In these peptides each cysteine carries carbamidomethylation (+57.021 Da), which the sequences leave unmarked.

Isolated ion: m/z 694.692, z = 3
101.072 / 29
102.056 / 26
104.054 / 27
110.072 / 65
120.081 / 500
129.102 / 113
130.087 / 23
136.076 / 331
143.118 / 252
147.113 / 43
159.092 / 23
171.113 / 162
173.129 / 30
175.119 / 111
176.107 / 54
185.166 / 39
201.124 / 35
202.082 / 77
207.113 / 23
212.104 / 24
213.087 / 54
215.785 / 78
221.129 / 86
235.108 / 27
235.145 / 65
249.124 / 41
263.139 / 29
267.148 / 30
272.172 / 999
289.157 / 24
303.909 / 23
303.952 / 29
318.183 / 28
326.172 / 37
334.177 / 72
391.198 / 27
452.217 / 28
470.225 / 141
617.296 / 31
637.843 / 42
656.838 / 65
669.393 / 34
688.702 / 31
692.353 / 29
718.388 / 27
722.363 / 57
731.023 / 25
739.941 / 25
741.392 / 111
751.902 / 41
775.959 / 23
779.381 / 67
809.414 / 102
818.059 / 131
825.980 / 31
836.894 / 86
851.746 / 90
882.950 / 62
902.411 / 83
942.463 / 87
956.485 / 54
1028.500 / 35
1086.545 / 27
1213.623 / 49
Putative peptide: AVFFDLDNTLIDTAGASRR [fairly high]
Modifications: none; Theoretical neutral mass: 2081.0542 Da; Intensity explained: 26%; Source protein: N-acylneuraminate-9-phosphatase (Nanp, Q9CPT3); Position in protein: 8-26; Species: Mus musculus; Precursor neutral mass: 2081.054 Da; Order not shown by the fragments: A1-V2, L6-D7, N8-R18
Marked peaks:
120.081 → imm(F)
143.118 → a2
171.113 → b2
175.119 → y1
809.414 → y15++
882.950 → y16++
956.485 → y17++
637.843 → y12++
751.902 → y14++
318.183 → b3

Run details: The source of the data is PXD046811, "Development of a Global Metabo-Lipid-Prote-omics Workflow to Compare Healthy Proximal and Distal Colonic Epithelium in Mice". The sample originates from Mus musculus. Sample details: genotype: wild type; health: healthy. Protease for the digest: trypsin. Note that the data were acquired on Q Exactive HF-X with HCD fragmentation.